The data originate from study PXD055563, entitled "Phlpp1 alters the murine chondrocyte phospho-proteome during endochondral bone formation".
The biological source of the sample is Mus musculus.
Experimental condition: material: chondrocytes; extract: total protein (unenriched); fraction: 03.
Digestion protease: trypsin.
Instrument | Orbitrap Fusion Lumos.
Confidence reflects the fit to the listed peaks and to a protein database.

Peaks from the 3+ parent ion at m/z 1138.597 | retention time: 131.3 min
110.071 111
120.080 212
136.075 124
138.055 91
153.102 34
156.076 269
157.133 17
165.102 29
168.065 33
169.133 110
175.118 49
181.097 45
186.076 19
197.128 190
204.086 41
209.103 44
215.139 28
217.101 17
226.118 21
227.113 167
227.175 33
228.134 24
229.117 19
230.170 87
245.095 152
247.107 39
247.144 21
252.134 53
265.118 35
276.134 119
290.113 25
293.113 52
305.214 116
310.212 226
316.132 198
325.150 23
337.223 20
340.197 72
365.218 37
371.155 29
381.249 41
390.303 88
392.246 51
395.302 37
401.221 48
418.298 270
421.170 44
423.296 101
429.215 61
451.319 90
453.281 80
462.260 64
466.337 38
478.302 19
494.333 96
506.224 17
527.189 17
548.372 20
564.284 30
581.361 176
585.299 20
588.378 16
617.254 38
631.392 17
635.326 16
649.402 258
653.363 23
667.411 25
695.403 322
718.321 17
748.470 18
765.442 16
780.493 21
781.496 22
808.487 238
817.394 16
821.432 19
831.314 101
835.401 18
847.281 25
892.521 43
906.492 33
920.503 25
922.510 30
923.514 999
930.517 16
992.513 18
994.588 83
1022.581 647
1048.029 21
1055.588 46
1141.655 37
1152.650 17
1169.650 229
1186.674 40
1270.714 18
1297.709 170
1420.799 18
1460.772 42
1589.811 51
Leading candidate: [TMTpro]-LYNLDVFQYELNNPM[Oxidation]ALYGSVPVLLAH [probable]; else [TMTpro]-LYNLDVFQYELNNP[Oxidation]MALYGSVPVLLAH [unlikely]
The site of the modification is ambiguous.
Molecular formula: C153[13C]7H242N34[15N]2O44S | Calculated monoisotopic mass: 3412.7702 Da | Backbone bonds with an ion: 18 of 26 | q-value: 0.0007 | Protein match: Neutral alpha-glucosidase AB (Ganab, Q8BHN3) | Residues: 279-305 | Protein's organism: Mus musculus | Specificity: one end was not made by the enzyme
Peak assignments under the best match: 110.071 is imm(H); 120.080 is imm(F); 136.075 is imm(Y); 156.076 is y1; 169.133 is VP-CO internal; 197.128 is VP internal; 209.103 is y2-H2O; 217.101 is PM[Oxidation]-CO internal; 227.113 is y2; 227.175 is LL internal; 228.134 is NL internal; 229.117 is LD internal; 245.095 is PM[Oxidation] internal; 247.144 is VF internal; 265.118 is YE-CO internal; 276.134 is FQ internal; 293.113 is YE internal; 305.214 is intact tag; 310.212 is PVL internal; 316.132 is PM[Oxidation]A internal; 340.197 is y3; 390.303 is a1; 418.298 is b1; 421.170 is QYE internal; 423.296 is PVLL internal; 429.215 is PM[Oxidation]AL internal; 453.281 is y4; 494.333 is PVLLA internal; 506.224 is YNLD internal; 581.361 is b2; 649.402 is y6; 667.411 is a3; 695.403 is b3; 748.470 is y7; 780.493 is a4; 808.487 is b4; 892.521 is y9; 906.492 is b5-NH3; 923.514 is b5; 994.588 is a6; 1022.581 is b6; 1055.588 is y10; 1141.655 is a7; 1169.650 is b7; 1297.709 is b8; 1460.772 is b9; 1589.811 is b10